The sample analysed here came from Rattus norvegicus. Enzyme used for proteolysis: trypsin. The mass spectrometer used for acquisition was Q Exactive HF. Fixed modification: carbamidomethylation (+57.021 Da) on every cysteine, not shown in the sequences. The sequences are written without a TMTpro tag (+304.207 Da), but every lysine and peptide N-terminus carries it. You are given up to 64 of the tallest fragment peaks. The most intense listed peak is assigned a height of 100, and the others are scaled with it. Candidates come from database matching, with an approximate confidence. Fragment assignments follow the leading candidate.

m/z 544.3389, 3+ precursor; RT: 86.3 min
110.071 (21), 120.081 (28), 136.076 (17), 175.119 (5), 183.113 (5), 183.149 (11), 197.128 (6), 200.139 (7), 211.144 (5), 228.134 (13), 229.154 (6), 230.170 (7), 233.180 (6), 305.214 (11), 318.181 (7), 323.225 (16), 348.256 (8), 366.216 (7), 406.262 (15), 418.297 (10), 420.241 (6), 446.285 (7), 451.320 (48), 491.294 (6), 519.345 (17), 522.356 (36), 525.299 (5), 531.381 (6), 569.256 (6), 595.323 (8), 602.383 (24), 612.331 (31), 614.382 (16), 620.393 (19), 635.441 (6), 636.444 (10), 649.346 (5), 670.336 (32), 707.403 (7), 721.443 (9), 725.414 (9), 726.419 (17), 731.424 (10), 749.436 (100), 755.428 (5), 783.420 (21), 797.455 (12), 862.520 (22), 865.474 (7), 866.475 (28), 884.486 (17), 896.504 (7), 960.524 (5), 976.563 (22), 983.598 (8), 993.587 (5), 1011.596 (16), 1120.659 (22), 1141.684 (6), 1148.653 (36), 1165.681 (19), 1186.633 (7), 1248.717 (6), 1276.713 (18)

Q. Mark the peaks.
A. 136.08 = imm. Y | 305.21 = whole tag | 451.32 = y1 | 522.36 = y2 | 525.30 = b2 | 612.33 = b3 | 635.44 = y3 | 707.40 = b4-H2O | 725.41 = b4 | 865.47 = b6-H2O

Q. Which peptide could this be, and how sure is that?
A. GYSLASLLAK (0.99)

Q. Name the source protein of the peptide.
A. Dual E2 ubiquitin-conjugating enzyme/E3 ubiquitin-protein ligase BIRC6 (Birc6, A0A0G2JZ53), residues 1330 to 1339.